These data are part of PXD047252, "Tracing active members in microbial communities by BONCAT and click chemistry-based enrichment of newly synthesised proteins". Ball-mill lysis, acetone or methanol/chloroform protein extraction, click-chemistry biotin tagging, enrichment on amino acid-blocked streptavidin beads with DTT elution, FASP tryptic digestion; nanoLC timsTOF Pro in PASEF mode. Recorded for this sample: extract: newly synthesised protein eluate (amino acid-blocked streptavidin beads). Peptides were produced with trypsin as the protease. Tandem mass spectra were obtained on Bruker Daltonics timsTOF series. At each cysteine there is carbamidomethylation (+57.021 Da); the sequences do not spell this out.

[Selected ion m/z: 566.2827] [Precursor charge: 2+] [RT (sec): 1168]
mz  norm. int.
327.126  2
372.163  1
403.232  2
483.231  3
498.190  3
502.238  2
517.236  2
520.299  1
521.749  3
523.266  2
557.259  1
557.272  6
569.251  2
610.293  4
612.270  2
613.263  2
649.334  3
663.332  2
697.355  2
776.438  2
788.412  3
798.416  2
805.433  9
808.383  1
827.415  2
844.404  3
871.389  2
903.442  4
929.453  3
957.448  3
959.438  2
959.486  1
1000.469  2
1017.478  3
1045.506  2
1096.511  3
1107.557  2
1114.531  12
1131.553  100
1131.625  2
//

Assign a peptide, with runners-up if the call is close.
PNDREITMR
Confidence in the match: firm

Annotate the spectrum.
520.299 = y4 | 649.334 = y5 | 805.433 = y6 | 327.126 = b3 | 483.231 = b4 | 612.270 = b5 | 957.448 = b8 | 788.412 = y6-NH3 | 903.442 = y7-NH3 | 1017.478 = y8-NH3 | 808.383 = b7-H2O | 929.453 = a8 | 557.272 = precursor-H2O 2+ | 1131.553 = precursor

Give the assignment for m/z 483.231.
m/z 483.231 is identified as b4, representing the first 4 residues (PNDR), charge 1+.

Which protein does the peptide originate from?
Aspartate-semialdehyde dehydrogenase (asd, P0A9R0, Escherichia coli), residues 306 to 314.